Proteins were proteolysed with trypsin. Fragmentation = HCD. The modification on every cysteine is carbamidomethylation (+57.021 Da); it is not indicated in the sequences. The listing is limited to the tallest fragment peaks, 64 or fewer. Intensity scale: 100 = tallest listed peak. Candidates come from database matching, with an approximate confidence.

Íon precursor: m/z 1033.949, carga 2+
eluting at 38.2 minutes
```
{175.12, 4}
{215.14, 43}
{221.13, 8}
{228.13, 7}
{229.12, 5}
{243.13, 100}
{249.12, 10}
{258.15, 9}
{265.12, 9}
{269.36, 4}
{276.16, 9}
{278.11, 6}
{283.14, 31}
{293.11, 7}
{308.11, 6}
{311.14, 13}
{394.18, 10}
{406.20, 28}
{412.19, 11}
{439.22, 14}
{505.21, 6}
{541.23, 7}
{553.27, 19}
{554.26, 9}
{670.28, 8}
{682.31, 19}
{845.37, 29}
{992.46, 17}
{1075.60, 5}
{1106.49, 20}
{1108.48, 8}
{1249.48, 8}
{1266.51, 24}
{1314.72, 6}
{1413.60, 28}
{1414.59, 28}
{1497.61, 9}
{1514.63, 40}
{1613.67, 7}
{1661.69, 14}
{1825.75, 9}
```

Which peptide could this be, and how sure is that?
  LEYFTFCNFYENYEK 0.99

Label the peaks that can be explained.
215.14 -> a2, 221.13 -> internal-FT-28, 243.13 -> b2, 249.12 -> internal-FT, 258.15 -> y2-18, 265.12 -> internal-EY-28, 276.16 -> y2, 278.11 -> internal-NY, 283.14 -> internal-YF-28, 293.11 -> internal-EY, 308.11 -> internal-FC, 311.14 -> internal-YF, 394.18 -> internal-YFT-18, 406.20 -> b3, 412.19 -> internal-YFT, 439.22 -> y3, 541.23 -> internal-EYFT, 553.27 -> b4, 682.31 -> y5, 845.37 -> y6, 1106.49 -> y8, 1249.48 -> y9-17, 1266.51 -> y9, 1413.60 -> y10, 1414.59 -> y10 13C, 1497.61 -> b11-17, 1514.63 -> b11, 1661.69 -> y12

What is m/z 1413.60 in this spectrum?
What appears at m/z 1413.60 is y10, namely the last 10 residues (FCNFYENYEK), charge 1+.